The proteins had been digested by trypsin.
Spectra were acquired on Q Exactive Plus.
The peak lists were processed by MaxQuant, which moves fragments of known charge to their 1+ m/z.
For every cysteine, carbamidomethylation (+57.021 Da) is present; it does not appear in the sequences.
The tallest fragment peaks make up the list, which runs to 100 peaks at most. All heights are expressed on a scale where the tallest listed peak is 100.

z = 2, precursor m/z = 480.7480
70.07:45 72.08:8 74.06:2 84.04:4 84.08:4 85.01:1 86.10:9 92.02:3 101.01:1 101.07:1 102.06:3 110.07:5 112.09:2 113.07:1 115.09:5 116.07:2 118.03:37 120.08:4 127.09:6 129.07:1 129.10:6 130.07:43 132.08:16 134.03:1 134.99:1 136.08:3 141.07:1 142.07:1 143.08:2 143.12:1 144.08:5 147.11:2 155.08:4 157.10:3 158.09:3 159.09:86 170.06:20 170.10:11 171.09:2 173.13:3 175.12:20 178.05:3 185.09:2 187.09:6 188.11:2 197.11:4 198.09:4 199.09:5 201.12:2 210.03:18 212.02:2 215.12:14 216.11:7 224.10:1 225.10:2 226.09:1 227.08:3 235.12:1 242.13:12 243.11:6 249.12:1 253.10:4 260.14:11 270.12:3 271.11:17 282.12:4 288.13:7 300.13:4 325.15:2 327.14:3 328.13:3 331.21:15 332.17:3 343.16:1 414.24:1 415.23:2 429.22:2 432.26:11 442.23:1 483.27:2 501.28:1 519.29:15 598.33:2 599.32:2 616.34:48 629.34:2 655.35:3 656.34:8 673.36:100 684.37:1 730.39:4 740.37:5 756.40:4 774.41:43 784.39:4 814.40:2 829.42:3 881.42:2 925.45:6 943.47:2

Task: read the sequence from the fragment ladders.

The precursor at m/z 480.7480 with charge 2+ has a neutral mass of 959.481 Da.

Starting from water plus a proton (19.018), the y series reads from the C-terminus:
y1 175.12: +156.10 = R
y ion 331.21: +156.09 = a gap that fits R, or G + V (order open)
y ion 432.26: +101.05 = T
y ion 519.29: +87.03 = S
y ion 616.34: +97.05 = P
y ion 673.36: +57.02 = G
y ion 774.41: +101.05 = T
Final y -> MH+: 186.08 = W

Result: WTGPST(156.09 Da)R, incomplete where a mass is shown.

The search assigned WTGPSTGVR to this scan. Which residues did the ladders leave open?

Gap 156.09 -> GV (156.090)
Total: 959.482 Da calculated, 959.481 Da from the precursor.

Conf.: high
Peak assignments: 673.36 = y7, 159.09 = Imm-W, 616.34 = y6, 70.07 = Imm-P, 774.41 = y8, 175.12 = y1, 519.29 = y5, 331.21 = y3, 260.14 = a2, 432.26 = y4, 72.08 = Imm-V, 656.34 = y7-NH3, 288.13 = b2, 127.09 = internal GP-CO, 129.10 = internal GV-CO, 756.40 = y8-H2O, 155.08 = internal GP, 158.09 = y1-NH3, 270.12 = b2-H2O, 327.14 = b3-H2O, 157.10 = internal GV, 655.35 = y7-H2O, 74.06 = Imm-T, 112.09 = Imm-R-NH3, 185.09 = internal PS, 415.23 = y4-NH3, 599.32 = y6-NH3, 598.33 = y6-H2O, 501.28 = y5-H2O, 343.16 = internal TGPS, 442.23 = internal PSTGV